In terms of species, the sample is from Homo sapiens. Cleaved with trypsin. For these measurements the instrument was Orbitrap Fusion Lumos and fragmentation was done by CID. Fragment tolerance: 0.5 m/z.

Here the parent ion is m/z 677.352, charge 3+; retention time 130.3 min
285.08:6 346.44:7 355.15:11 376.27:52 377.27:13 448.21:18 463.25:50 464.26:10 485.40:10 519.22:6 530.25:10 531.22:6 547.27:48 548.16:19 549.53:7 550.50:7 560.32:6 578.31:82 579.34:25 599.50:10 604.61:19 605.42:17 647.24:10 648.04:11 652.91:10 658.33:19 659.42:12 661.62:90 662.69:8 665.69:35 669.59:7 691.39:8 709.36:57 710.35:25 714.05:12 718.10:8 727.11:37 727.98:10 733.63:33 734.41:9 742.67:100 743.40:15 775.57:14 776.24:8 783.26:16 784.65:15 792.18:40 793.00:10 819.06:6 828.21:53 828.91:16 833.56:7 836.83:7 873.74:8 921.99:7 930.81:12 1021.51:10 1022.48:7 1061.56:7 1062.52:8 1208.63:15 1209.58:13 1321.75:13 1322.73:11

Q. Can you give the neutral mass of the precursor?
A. Using (m/z − 1.00728) × 3, the mass is 2029.034 Da.

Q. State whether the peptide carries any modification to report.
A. Yes. On the peptide: a TMT 6/10/11-plex tag on K17.

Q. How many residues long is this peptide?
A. Length: 17 residues.

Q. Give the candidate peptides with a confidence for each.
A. AVNYVGAGTVEFIMDSK(tmt) - very strong

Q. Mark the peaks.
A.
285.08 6 b3
346.44 7 ?
355.15 11 y4++
376.27 52 y1
377.27 13 y1 iso1
448.21 18 b4
463.25 50 y2
464.26 10 y2 iso1
485.40 10 y6++
519.22 6 a5
530.25 10 b5-NH3
531.22 6 ?
547.27 48 b5
548.16 19 b5 iso1
549.53 7 ?
550.50 7 ?
560.32 6 y3-H2O
578.31 82 y3
579.34 25 y3 iso1
599.50 10 y8++
604.61 19 ?
605.42 17 ?
647.24 10 ?
648.04 11 ?
652.91 10 ?
658.33 19 b7-NH3
659.42 12 ?
661.62 90 b13++
662.69 8 ?
665.69 35 ?
669.59 7 ?
691.39 8 y4-H2O
709.36 57 y4
710.35 25 y4 iso1
714.05 12 y11++
718.10 8 ?
727.11 37 b14++
727.98 10 ?
733.63 33 ?
734.41 9 ?
742.67 100 y12++
743.40 15 ?
775.57 14 b15-H2O++
776.24 8 ?
783.26 16 ?
784.65 15 b15++
792.18 40 y13++
793.00 10 ?
819.06 6 b16-H2O++
828.21 53 b16++
828.91 16 ?
833.56 7 b9
836.83 7 ?
873.74 8 y14++
921.99 7 ?
930.81 12 y15++
1021.51 10 ?
1022.48 7 ?
1061.56 7 b11
1062.52 8 ?
1208.63 15 b12
1209.58 13 b12 iso1
1321.75 13 b13
1322.73 11 b13 iso1

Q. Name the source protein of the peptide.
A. Methylcrotonoyl-CoA carboxylase subunit alpha, mitochondrial (MCCC1, Q96RQ3), residues 312 to 328.

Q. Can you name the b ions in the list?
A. b3, b4, b5, b9, b11, b12, b13, b14, b15 and b16.

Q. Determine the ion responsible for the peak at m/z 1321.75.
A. The ion b13 gives the peak at m/z 1321.75; it corresponds to the first 13 residues (AVNYVGAGTVEFI), charge 1+.